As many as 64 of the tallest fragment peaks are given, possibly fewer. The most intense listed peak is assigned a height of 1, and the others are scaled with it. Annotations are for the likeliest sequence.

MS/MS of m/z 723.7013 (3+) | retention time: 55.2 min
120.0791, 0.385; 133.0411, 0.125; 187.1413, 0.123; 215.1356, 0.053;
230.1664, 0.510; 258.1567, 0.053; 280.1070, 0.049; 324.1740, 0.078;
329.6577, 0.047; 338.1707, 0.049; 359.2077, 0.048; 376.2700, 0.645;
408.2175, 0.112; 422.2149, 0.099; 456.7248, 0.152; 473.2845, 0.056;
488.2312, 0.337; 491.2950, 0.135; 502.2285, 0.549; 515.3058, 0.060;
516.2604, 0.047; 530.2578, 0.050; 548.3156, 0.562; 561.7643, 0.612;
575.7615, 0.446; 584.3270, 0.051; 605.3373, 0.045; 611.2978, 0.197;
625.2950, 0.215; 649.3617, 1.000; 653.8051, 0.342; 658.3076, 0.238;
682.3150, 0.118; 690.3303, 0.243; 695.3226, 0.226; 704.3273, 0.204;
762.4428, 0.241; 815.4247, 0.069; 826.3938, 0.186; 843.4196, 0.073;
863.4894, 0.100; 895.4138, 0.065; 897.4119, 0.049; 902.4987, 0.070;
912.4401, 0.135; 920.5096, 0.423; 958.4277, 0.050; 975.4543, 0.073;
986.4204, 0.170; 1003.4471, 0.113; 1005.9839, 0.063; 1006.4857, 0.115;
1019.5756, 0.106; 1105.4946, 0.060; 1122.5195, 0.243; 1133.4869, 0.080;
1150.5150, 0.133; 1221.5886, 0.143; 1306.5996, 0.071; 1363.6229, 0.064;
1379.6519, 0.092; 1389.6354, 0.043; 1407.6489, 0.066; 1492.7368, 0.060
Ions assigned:
mz,ion
376.2700,y1+ +K[TMT6plex]
491.2950,y2+ +D
548.3156,y3+ +G
649.3617,y4+ +T
762.4428,y5+ +I
863.4894,y6+ +T
920.5096,y7+ +G
1019.5756,y8+ +V
359.2077,b1+ +[TMT6plex]-E
515.3058,b2+ +R
258.1567,b2++
338.1707,b3++ +C[Carbamidomethyl]
843.4196,b5+ +PA
422.2149,b5++
1003.4471,b6+ +C[Carbamidomethyl]
502.2285,b6++
1150.5150,b7+ +F
575.7615,b7++
625.2950,b8++ +V
1306.5996,b9+ +G
653.8051,b9++
1407.6489,b10+ +T
704.3273,b10++
897.4119,b14++
473.2845,y2-H2O+
902.4987,y7-H2O+
658.3076,b3-NH3+
329.6577,b3-NH3++
826.3938,b5-NH3+
986.4204,b6-NH3+
1133.4869,b7-NH3+
1389.6354,b10-H2O+
695.3226,b10-H2O++
815.4247,a5+
975.4543,a6+
1122.5195,a7+
1379.6519,a10+
187.1413,internal TI-CO
215.1356,internal TI
120.0791,imm F
133.0411,imm C(cam)
230.1664,whole tag
Leading candidate: [TMT6plex]-ERC[Carbamidomethyl]PAC[Carbamidomethyl]FVGTITGDK[TMT6plex]
Conf.: almost certain
Elemental formula: C87[13C]8H155N23[15N]2O28S2
Mass error: -14.0 ppm
Explained intensity: 75%
Bonds covered: 13 of 14
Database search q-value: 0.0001
Species: Mus musculus
Precursor neutral mass: 2168.082 Da
Residues whose order the peaks leave open: P4-A5

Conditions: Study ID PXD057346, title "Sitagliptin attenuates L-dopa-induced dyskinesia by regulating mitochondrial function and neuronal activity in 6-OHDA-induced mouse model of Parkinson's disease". The sample is from Mus musculus. enzyme=trypsin. Instrument: Orbitrap Exploris 240 (fragmentation by HCD).